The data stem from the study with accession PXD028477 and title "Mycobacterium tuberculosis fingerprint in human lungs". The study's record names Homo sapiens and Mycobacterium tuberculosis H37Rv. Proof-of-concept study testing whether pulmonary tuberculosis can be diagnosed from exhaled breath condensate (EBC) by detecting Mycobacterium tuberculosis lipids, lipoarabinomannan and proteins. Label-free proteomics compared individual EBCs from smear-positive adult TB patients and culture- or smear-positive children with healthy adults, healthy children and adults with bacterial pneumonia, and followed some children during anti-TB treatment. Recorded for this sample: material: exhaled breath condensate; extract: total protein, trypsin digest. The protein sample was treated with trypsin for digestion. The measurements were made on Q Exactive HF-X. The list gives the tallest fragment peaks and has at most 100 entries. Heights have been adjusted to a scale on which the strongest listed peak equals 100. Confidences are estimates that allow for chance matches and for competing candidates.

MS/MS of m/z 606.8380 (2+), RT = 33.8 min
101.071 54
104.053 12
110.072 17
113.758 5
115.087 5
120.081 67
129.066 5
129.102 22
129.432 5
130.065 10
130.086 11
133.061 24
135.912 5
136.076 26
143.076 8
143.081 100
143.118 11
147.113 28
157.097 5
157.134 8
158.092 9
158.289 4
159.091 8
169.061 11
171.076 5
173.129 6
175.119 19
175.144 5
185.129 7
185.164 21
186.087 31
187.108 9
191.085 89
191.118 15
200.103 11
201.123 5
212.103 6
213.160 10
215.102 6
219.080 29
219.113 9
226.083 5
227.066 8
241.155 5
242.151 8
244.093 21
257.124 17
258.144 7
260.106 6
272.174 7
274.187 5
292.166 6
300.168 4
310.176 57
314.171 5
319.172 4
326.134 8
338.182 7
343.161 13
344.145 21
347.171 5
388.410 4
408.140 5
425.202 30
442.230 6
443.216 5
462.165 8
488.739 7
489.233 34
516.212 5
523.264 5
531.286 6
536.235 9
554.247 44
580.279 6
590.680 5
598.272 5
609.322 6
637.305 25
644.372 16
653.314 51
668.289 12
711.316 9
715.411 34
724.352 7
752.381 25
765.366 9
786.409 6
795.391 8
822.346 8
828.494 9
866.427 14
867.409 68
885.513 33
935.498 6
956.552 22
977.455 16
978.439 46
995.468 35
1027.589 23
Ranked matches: {"GQAAGLALQEVR": "high"}
Modifications: none; Chemical formula: C51H89N17O17; Calculated monoisotopic mass: 1211.6622 Da; Bond coverage: 9 of 11; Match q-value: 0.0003; Measured neutral mass: 1211.661 Da
Interpreted peaks:
Q immonium: 101.07
y6: 715.41
y8: 885.51
b2: 186.09
y10: 1027.59
y9: 956.55
y1: 175.12
b3: 257.12
y5: 644.37
b2-NH3: 169.06
a2: 158.09
y7: 828.49
y4: 531.29
y2: 274.19
Probably mixed in: SMQDVVEDYK (2+), giving y1 147.11, b2 219.08, y2 310.18, y3 425.20, b4 462.17, y4 554.25, y5 653.31, y6 752.38, y7 867.41, y8 995.47